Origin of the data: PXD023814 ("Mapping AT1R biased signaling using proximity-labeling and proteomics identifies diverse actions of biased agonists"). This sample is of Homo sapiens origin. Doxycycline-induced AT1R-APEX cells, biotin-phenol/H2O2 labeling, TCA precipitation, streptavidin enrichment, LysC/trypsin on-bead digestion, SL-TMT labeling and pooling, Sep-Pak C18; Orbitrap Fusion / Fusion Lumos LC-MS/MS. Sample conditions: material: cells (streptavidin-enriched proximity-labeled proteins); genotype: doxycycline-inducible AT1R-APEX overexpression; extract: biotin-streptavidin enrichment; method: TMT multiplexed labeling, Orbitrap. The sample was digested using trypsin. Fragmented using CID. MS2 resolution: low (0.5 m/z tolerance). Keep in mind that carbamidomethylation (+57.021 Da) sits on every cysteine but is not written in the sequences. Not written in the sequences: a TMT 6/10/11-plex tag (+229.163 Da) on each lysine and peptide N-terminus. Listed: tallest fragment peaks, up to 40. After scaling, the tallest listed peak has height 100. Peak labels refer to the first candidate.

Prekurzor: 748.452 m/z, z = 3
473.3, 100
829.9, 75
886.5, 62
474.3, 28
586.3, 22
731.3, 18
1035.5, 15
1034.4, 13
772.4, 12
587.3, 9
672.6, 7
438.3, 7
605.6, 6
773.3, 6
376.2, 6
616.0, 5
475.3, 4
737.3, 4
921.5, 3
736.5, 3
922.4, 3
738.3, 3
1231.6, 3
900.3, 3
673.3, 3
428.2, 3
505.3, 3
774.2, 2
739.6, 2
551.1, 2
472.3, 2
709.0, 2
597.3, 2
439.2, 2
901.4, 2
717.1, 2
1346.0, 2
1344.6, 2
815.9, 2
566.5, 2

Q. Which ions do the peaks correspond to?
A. 376.2 -> y1; 473.3 -> y2; 474.3 -> y2 13C; 586.3 -> y3; 587.3 -> y3 13C; 616.0 -> b9^2; 672.6 -> b10^2; 736.5 -> b11^2; 772.4 -> y4; 773.3 -> y4 13C; 829.9 -> b12^2; 921.5 -> b6; 1034.4 -> b7

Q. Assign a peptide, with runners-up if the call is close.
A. NM(ox)ILGFLPVLQWLPK
Confidence: 99%
Lower-ranked matches: -

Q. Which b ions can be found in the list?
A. b6, b7, b9, b10, b11 and b12.

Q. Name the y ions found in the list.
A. y1, y2, y3 and y4.

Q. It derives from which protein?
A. Sulfate transporter (SLC26A2, P50443), residues 87 to 101.